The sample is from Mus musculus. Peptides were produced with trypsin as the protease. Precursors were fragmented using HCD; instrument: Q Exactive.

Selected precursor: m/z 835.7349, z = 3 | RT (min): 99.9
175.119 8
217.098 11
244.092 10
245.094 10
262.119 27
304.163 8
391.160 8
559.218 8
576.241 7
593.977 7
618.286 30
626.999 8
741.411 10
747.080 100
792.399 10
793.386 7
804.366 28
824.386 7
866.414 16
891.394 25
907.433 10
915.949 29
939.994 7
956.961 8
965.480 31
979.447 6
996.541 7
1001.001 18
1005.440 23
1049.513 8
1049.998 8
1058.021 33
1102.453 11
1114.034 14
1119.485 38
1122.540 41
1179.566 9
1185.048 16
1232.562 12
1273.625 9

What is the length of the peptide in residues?
Residues: 21.

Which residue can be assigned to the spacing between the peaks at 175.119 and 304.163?
The gap is 129.044, which matches glutamate (E), residue mass 129.043.

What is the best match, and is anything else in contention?
FNENAVVRNTQINNSWGQEER (secure)

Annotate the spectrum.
{"1122.54": "y19²⁺", "1119.49": "y9", "1058.02": "y18²⁺", "965.48": "y16²⁺", "618.29": "y5", "915.95": "y15²⁺", "804.37": "y6", "262.12": "b2", "891.39": "y7", "1005.44": "y8", "1001.00": "y17²⁺", "866.41": "y14²⁺", "1114.03": "y19-NH3²⁺", "1232.56": "y10", "1102.45": "y9-NH3", "907.43": "y15-NH3²⁺", "245.09": "b2-NH3", "244.09": "int NE", "1179.57": "y20²⁺", "1273.63": "b11", "956.96": "y16-NH3²⁺", "391.16": "b3", "304.16": "y2", "1049.51": "y18-NH3²⁺", "559.22": "b5-NH3", "175.12": "y1", "576.24": "b5"}

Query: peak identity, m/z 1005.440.
That's y8 at m/z 1005.440, in other words the last 8 residues (NSWGQEER), charge 1+.

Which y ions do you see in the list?
y1, y2, y5, y6, y7, y8, y9, y10, y14, y15, y16, y17, y18, y19 and y20.

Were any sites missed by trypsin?
1 missed: after R8.

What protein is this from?
Galectin-9 (Lgals9, O08573), residues 270 to 290.